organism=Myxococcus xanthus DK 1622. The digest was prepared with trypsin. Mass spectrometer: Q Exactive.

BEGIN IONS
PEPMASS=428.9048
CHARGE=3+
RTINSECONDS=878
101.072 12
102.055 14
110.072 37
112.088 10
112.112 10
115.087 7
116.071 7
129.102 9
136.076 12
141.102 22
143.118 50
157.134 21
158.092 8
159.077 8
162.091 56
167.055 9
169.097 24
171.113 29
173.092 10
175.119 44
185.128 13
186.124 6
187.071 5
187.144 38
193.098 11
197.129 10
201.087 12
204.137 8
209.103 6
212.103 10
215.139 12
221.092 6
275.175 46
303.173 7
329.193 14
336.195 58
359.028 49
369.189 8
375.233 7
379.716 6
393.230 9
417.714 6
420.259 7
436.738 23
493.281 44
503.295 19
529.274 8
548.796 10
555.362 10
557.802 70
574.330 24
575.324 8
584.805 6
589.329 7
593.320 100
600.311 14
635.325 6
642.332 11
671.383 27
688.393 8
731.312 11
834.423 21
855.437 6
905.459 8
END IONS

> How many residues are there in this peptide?
It has 11 residues.

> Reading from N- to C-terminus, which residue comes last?
Arginine [R].

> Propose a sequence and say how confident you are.
VAELNVEQARR [0.99]

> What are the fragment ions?
175.119 (y1) | 379.716 (y6 2+) | 436.738 (y7 2+) | 493.281 (y8 2+) | 557.802 (y9 2+) | 593.320 (y10 2+) | 171.113 (b2) | 158.092 (y1-NH3) | 642.332 (y5-NH3) | 855.437 (y7-NH3) | 548.796 (y9-H2O 2+) | 584.805 (y10-NH3 2+) | 143.118 (a2) | 101.072 (imm Q) | 102.055 (imm E) | 112.088 (imm R-NH3)